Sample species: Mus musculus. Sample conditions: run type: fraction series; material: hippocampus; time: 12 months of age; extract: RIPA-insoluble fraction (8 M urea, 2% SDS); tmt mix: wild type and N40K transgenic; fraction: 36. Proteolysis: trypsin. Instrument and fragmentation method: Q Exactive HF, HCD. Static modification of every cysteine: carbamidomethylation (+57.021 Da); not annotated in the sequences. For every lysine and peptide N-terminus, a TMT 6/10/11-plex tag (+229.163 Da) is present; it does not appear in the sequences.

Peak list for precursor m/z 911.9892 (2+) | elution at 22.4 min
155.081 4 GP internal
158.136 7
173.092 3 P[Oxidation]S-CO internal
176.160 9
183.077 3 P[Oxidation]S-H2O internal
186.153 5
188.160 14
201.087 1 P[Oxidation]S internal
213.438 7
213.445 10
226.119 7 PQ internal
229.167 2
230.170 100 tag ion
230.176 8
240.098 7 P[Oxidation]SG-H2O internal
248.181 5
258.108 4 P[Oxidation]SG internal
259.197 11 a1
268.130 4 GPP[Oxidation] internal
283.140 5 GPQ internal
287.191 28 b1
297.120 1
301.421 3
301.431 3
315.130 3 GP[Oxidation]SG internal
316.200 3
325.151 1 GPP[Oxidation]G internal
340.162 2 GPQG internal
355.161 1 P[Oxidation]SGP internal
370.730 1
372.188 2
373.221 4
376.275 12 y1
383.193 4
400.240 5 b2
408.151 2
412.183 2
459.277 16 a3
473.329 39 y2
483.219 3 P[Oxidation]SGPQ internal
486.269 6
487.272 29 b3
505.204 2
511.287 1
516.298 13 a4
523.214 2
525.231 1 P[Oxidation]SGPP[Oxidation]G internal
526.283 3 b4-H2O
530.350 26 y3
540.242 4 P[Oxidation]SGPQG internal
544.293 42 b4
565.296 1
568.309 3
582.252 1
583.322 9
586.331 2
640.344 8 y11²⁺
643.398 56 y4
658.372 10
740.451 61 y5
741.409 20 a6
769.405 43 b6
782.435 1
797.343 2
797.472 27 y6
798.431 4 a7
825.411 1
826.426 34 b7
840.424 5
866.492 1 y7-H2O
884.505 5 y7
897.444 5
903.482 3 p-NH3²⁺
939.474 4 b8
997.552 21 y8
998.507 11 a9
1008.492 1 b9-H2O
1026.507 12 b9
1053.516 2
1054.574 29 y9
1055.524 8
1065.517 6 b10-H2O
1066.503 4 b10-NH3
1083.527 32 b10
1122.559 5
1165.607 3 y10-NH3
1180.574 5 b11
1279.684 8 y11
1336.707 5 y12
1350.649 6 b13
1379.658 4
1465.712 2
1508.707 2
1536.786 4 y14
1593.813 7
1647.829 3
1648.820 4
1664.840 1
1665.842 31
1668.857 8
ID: GP[Oxidation]SGPQGP[Oxidation]SGPP[Oxidation]GPK (probable, 90%)
PTMs: oxidation on P2, oxidation on P8 and oxidation on P12
Molecular formula: C73[13C]8H129N19[15N]2O26
Theoretical neutral mass: 1821.9627 Da
Matched intensity: 78%
Protein: Collagen alpha-1(I) chain (Col1a1, P11087)
Organism: Mus musculus